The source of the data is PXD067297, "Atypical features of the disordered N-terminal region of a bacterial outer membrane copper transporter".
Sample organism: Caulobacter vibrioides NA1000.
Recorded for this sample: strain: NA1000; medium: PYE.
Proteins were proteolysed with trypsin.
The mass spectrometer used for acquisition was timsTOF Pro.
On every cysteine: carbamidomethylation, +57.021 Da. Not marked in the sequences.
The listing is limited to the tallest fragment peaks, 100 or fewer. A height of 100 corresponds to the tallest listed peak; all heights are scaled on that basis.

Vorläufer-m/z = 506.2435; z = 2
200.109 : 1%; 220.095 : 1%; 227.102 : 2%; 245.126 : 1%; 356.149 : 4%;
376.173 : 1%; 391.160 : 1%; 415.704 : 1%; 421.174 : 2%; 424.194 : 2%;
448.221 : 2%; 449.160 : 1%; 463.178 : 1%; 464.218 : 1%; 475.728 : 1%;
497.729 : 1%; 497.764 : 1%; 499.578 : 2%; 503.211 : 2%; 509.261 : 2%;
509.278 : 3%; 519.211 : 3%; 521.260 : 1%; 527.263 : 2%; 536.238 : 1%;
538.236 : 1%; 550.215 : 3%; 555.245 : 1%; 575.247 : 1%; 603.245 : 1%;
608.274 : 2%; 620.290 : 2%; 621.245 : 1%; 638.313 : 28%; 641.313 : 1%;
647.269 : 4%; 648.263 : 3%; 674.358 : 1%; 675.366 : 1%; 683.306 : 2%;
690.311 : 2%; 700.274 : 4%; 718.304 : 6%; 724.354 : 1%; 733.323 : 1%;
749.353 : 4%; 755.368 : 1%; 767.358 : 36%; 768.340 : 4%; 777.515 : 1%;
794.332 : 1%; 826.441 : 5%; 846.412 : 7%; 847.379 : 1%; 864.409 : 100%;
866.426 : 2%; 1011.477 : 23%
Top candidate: FPEEYQAK
Posterior probability: 0.99
Elemental formula: C47H66N10O15
Monoisotopic mass: 1010.4709 Da
Explained intensity: 79%
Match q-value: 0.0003
Neutral mass: 1010.472 Da
Stretches of unproven order: Y5-Q6, A7-K8
What each peak is: {"y7": 864.409, "y6": 767.358, "y5": 638.313, "precursor": 1011.477, "y7-H2O": 846.412, "int. PEEYQA": 718.304, "int. PEEYQ": 647.269, "y6-H2O": 749.353, "int. PEEY": 519.211, "int. EEYQ": 550.215, "b5-H2O": 648.263, "y4": 509.278, "y7-NH3++": 424.194, "b4": 503.211, "int. PE": 227.102, "int. EYQ": 421.174, "precursor-NH3++": 497.729, "b6": 794.332, "b2": 245.126}